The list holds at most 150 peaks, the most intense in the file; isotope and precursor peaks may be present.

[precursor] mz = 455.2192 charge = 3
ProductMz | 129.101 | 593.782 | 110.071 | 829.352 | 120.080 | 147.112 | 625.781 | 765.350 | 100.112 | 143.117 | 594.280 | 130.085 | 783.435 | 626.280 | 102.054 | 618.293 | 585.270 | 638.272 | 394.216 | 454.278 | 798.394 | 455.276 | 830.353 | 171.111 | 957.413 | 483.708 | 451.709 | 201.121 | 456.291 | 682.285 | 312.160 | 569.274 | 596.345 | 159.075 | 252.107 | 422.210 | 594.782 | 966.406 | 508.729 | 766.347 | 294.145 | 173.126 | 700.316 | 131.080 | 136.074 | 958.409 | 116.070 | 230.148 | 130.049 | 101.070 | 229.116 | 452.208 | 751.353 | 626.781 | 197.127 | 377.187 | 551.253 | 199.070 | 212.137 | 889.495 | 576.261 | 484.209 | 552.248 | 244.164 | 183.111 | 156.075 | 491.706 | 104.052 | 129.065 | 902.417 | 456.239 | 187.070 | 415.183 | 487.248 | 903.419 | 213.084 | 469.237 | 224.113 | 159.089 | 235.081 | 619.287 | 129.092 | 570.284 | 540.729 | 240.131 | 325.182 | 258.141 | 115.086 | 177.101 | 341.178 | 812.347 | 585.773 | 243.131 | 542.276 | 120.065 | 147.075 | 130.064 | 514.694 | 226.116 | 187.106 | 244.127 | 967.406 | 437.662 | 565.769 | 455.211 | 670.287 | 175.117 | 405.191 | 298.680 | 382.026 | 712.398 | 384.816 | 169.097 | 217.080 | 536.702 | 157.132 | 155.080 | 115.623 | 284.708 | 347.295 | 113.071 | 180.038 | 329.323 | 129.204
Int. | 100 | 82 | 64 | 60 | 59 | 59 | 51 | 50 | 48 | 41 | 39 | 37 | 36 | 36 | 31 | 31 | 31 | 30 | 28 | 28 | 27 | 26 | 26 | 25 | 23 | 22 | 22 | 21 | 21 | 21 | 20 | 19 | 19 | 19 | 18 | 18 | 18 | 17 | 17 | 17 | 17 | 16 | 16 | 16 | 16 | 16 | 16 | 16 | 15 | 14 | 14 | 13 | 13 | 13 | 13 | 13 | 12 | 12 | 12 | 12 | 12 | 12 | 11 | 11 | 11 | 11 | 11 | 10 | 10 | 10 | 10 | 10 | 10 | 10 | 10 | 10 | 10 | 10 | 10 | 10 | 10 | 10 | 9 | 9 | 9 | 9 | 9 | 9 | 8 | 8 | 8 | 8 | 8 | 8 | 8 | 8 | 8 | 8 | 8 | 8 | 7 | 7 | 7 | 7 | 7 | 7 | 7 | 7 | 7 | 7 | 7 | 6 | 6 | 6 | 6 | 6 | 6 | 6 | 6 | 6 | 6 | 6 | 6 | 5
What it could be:
#1 IGLNHFMEQM[+15.9949]K, probability 90%
Mods: oxidation on M10
Molecular formula: C59H94N16O17S2
Calculated mass: 1362.6424 Da
Mass error: -4.9 ppm
Explained intensity: 49%
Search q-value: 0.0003
Protein: Uncharacterized protein (GXM18_17935, A0ABX6JEP0)
Position in protein: 138-148
Taxon: Blautia producta
Peak assignments: y1 (147.112) | y2 (294.145) | y5 (682.285) | y6 (829.352) | y6(2+) (415.183) | y7 (966.406) | y7(2+) (483.708) | y8(2+) (540.729) | y10(2+) (625.781) | b2 (171.111) | y1-H2O (129.101) | y1-NH3 (130.085) | y2-CH4SO (230.148) | y4-CH4SO (487.248) | y6-CH4SO (765.350) | y7-CH4SO (902.417) | y7-CH4SO(2+) (451.709) | y8-CH4SO(2+) (508.729) | y10-CH4SO(2+) (593.782) | a2 (143.117) | internal-GLNH (422.210) | immonium Q (101.070) | immonium E (102.054) | immonium M (104.052) | immonium H (110.071) | immonium F (120.080) | y7-CH4SO(2+) iso1 (452.208) | y7(2+) iso1 (484.209) | y10-CH4SO(2+) iso1 (594.280) | y10-CH4SO(2+) iso2 (594.782) | y10(2+) iso1 (626.280) | y10(2+) iso2 (626.781) | y6-CH4SO iso1 (766.347) | y6 iso1 (830.353) | y7-CH4SO iso1 (903.419) | y7 iso1 (967.406)

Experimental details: Taxon: Blautia producta ATCC 27340 = DSM 2950. Digestion was done with trypsin. The technique used to fragment the peptides was HCD.